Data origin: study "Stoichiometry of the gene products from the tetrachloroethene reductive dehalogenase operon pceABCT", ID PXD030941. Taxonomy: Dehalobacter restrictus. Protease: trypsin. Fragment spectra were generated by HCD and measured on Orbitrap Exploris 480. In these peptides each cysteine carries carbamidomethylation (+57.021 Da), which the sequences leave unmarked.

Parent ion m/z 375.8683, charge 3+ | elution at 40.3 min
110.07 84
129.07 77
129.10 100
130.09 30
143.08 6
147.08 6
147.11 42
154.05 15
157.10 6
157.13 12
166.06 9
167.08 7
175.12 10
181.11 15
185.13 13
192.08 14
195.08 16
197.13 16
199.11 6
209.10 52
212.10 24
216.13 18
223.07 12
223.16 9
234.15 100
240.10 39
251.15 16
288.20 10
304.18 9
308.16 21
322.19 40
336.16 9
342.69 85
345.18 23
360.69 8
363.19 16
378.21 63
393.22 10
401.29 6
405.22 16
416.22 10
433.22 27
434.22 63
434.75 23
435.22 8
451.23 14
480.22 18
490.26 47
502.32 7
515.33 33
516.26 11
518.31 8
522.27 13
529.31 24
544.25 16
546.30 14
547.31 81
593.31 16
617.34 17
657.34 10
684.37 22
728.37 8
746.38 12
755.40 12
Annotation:
* 110.07 = immonium H
* 129.10 = y1-H2O
* 130.09 = y1-NH3
* 147.11 = y1
* 157.13 = int(LA-CO)
* 185.13 = int(LA)
* 209.10 = y4-NH3++
* 216.13 = y2-H2O
* 223.16 = int(HL-CO)
* 234.15 = y2
* 240.10 = b2-H2O
* 251.15 = int(HL)
* 322.19 = int(LAH)
* 342.69 = y6++
* 345.18 = y3-H2O
* 363.19 = y3
* 378.21 = y7++
* 393.22 = int(AHLA)
* 434.22 = y4
* 434.75 = y8++
* 451.23 = int(HLAE)
* 490.26 = y9-NH3++
* 547.31 = y5
* 684.37 = y6
* 746.38 = b7-NH3
* 755.40 = y7
Sequence: EQLAHLAESK, high, 99%
Calculated monoisotopic mass: 1124.5826 Da | Error: +0.4 ppm | Matched intensity: 65% | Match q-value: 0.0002 | Taxon: Dehalobacter restrictus